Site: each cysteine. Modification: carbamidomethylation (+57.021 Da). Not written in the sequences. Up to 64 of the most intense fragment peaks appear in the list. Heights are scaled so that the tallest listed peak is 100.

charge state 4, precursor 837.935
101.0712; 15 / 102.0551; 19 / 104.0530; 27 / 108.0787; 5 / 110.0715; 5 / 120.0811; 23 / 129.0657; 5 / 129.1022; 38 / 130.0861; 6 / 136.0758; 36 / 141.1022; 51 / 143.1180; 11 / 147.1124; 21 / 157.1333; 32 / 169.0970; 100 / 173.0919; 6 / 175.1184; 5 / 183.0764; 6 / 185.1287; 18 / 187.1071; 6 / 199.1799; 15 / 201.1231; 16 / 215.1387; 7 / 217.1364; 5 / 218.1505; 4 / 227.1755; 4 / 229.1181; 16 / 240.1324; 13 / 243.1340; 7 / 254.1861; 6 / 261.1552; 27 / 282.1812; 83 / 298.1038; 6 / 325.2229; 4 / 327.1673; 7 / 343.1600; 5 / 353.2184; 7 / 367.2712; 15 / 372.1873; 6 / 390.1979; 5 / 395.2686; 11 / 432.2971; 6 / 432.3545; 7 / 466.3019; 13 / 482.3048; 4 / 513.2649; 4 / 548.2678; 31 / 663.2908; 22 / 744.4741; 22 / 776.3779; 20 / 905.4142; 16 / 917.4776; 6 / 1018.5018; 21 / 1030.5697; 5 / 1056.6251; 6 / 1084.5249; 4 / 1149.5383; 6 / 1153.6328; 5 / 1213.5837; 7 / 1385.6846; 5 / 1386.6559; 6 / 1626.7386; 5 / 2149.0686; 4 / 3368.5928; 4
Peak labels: y1 +K (147.1124) | y2 +N (261.1552) | y3 +E (390.1979) | y5 +GT (548.2678) | y6 +D (663.2908) | y7 +L (776.3779) | y8 +E (905.4142) | y9 +L (1018.5018) | y10 +M (1149.5383) | y21^2 (1213.5837) | y25^2 (1385.6846) | b2 +IA (185.1287) | b3 +P (282.1812) | b4 +A (353.2184) | b5 +L (466.3019) | y1-H2O (129.1022) | y1-NH3 (130.0861) | y3-H2O (372.1873) | a2 (157.1333) | a3 (254.1861) | a4 (325.2229) | AP-CO internal (141.1022) | AP internal (169.0970) | SV internal (187.1071) | LI-CO internal (199.1799) | IS internal (201.1231) | LE-CO internal (215.1387) | LI internal (227.1755) | VE internal (229.1181) | APA internal (240.1324) | LE internal (243.1340) | imm. Q (101.0712) | imm. E (102.0551) | imm. M (104.0530)
Best hit: IAPALISSGISVVEQEKLDNLMLELDGTENK with a sodium ion in place of a proton (+21.982 Da) (unlocalised) - probable, 90%
Source protein: Gamma-enolase (Eno2, P17183)
Species: Mus musculus

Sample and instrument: Organism(s): Mus musculus. Sample conditions: strain: C57BL/6J; material: hippocampus; time: 7 days after status epilepticus induction. The peptides come from proteins digested with trypsin. MS/MS acquired on Q Exactive.